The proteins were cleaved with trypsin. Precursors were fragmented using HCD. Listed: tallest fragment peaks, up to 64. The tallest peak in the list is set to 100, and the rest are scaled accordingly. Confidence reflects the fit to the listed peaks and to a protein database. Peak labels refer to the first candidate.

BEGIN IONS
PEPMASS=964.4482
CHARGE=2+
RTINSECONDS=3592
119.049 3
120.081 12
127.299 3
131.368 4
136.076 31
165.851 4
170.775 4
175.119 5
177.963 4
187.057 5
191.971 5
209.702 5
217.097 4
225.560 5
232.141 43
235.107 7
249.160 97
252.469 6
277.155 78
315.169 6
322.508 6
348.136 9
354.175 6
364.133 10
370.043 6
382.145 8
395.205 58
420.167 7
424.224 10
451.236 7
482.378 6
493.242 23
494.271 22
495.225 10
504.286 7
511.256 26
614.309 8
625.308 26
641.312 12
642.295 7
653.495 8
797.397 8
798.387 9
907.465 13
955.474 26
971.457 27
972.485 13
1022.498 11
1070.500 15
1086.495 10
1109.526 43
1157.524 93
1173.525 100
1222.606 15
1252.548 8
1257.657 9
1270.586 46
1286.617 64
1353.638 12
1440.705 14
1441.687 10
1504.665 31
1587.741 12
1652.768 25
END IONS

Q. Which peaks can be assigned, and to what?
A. 175.119 (y1 +R) | 232.141 (y2 +G) | 395.205 (y3 +Y) | 494.271 (y4 +V) | 641.312 (y5 +M(+15.99)) | 797.397 (y7 +GV) | 971.457 (y9 +SS) | 1086.495 (y10 +D) | 1173.525 (y11 +S) | 1286.617 (y12 +I) | 1504.665 (y14 +SM) | 277.155 (b2 +YI) | 424.224 (b3 +F) | 511.256 (b4 +S) | 642.295 (b5 +M) | 907.465 (y9-CH4SO) | 1022.498 (y10-CH4SO) | 1109.526 (y11-CH4SO) | 1222.606 (y12-CH4SO) | 1587.741 (y15-CH4SO) | 493.242 (b4-H2O) | 249.160 (a2) | 217.097 (int FS-H2O) | 235.107 (int FS) | 120.081 (imm F) | 136.076 (imm Y)

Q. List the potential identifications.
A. YIFSMISDSSGVM(+15.99)VYGR, very high

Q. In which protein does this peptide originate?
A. Dystrobrevin alpha (DTNA, Q9Y4J8), residues 150 to 166.

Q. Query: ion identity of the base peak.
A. The peak at m/z 1173.525 is the ion y11, which here means the last 11 residues (SDSSGVMVYGR), charge 1+.

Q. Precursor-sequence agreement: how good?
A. Theoretical m/z = 964.4501, thus error = -1.9 ppm.